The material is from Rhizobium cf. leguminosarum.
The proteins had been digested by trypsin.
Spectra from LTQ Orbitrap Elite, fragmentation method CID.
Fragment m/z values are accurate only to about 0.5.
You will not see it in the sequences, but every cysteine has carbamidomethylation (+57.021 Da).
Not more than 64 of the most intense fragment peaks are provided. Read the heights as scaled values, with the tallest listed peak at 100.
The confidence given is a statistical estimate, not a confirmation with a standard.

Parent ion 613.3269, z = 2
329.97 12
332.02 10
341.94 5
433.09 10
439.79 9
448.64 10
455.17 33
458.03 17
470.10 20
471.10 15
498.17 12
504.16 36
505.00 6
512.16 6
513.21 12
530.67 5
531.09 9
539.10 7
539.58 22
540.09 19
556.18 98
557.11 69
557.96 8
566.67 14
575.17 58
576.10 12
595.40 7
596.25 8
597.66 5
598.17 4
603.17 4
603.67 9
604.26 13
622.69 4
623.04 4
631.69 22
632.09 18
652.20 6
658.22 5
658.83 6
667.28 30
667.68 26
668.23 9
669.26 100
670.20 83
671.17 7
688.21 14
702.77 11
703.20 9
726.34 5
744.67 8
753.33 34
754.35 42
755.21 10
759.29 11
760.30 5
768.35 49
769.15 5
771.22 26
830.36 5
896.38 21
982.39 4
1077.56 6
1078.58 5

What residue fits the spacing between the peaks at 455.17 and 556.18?
A difference of 101.01 is observed; it matches threonine (T), residue mass 101.05.

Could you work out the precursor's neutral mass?
1224.639 Da, the result of (m/z minus 1.00728) times 2.

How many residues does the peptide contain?
Residues: 11.

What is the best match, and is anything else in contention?
DDVQVITPNPK
Probability correct: 99%

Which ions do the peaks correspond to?
b3	329.97
y8++	448.64
y4	455.17
b4	458.03
y9++	498.17
b5-NH3	540.09
y5	556.18
prec-H2O++	604.26
y6	669.26
b7-H2O	753.33
y7	768.35
b7	771.22
y8	896.38
b9	982.39

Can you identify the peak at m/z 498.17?
The peak at m/z 498.17 is the ion y9++, which here means the last 9 residues (VQVITPNPK), charge 2+.